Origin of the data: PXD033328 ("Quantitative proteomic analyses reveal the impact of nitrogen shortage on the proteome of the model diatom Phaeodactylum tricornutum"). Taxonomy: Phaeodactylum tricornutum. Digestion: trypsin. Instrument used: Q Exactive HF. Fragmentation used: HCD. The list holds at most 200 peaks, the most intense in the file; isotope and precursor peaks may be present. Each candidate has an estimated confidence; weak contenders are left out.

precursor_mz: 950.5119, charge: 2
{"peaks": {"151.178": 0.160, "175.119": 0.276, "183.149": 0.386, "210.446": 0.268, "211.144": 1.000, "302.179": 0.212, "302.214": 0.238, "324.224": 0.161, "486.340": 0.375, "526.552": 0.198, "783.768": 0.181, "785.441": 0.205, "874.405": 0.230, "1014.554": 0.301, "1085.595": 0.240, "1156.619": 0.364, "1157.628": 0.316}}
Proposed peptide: PLLSM(+15.99)SVAAGATPSDLVVR (0.90)
Modifications: oxidation on M5 | Elemental formula: C82H142N22O27S | Theoretical neutral mass: 1899.0135 Da | Share of listed intensity explained: 71% | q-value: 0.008 | Taxon: Phaeodactylum tricornutum | Measured neutral mass: 1899.009 Da
Peaks accounted for: y1 at 175.119 | a2 at 183.149 | b2 at 211.144 | b3 at 324.224 | y4 at 486.340 | y7 at 785.441 | y10 at 1014.554 | y11 at 1085.595 | y12 at 1156.619 | y12+i at 1157.628